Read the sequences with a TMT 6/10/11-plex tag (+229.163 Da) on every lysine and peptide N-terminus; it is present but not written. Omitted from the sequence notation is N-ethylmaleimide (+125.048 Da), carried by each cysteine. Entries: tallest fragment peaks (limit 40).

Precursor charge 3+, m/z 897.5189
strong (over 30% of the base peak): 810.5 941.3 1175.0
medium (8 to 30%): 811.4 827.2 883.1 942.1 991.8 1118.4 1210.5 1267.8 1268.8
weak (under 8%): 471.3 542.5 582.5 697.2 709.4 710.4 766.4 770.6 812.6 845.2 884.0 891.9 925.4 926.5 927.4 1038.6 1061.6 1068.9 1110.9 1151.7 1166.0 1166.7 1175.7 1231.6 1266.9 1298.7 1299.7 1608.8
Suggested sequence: IQVCERPLVFLLDTPGVLAPR
Probability: 99%
PTMs: only the fixed ones
Molecular formula: C121[13C]4H205N30[15N]O32S
Mass error: +5.8 ppm
Intensity explained: 65%
Cleavages seen: 11 of 20
Precursor neutral mass: 2689.535 Da
Order not fixed by the main ion series: I1-Q2, V3-E5, R6-V9, P15-G16, L18-A19, P20-R21
Peak assignments: 941.3: b13++, 810.5: y8+, 1175.0: y20++ or b18++, 811.4: y8+ isotope, 991.8: b14++, 1118.4: b17++, 827.2: b11++, 1210.5: b19++, 1068.9: b16++, 709.4: y7+, 1110.9: y19++, 927.4: b5+, 471.3: b2+, 1038.6: y10+, 891.9: precursor-H2O+++, 1299.7: y12+ isotope, 1298.7: y12+, 1151.7: y11+, 925.4: y9+

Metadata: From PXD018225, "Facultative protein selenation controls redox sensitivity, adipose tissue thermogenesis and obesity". Sample source (organism): Mus musculus. The digesting enzyme was trypsin. Mass spectrometer: LTQ Orbitrap Velos. Fragmentation method: CID. Fragment masses are of low resolution, good to about 0.5 m/z.